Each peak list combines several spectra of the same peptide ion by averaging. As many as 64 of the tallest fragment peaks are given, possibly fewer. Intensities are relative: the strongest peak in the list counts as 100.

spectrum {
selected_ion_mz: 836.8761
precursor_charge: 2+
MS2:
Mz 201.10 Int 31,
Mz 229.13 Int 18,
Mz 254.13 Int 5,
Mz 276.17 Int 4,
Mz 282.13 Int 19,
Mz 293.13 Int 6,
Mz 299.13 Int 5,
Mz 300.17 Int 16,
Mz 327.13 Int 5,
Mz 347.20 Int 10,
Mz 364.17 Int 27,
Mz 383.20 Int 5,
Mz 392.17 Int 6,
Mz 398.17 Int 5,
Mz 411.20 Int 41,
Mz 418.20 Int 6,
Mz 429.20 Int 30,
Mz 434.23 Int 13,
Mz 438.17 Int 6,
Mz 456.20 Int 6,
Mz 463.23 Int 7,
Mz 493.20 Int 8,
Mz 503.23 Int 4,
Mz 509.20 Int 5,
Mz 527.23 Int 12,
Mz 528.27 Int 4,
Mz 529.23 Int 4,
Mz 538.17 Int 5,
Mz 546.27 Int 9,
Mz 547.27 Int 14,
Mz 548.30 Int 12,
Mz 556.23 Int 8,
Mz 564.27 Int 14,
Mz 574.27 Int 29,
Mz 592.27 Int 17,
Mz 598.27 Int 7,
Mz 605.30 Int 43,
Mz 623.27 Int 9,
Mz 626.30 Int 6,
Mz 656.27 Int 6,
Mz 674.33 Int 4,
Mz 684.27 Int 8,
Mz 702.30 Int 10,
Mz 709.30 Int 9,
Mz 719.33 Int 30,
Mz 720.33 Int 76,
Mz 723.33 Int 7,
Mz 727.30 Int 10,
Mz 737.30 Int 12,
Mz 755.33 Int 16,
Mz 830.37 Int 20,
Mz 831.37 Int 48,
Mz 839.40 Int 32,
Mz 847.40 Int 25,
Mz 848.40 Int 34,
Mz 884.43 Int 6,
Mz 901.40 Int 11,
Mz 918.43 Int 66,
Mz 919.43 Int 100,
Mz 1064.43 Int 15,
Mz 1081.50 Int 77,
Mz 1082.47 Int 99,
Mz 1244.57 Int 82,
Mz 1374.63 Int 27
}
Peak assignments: [(276.17, "y2+"), (300.17, "b3+"), (327.13, "internal YY"), (347.20, "y3+"), (411.20, "b4-H2O+"), (429.20, "b4+"), (434.23, "y4+"), (564.27, "a5+"), (574.27, "b5-H2O+"), (592.27, "b5+"), (605.30, "y6+"), (702.30, "y7-NH3+"), (719.33, "y7+"), (737.30, "b6-H2O+"), (755.33, "b6+"), (830.37, "y8-NH3+"), (847.40, "y8+"), (901.40, "y9-NH3+"), (918.43, "y9+"), (1081.50, "y10+"), (1244.57, "y11+")]
Matches:
1. EVAEYYAQNGNSAEK [99%]
Modified residues: none; Share of listed intensity explained: 44%; Taxon: Rattus norvegicus

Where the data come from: Source species: Rattus norvegicus. Spectra were acquired by CID fragmentation.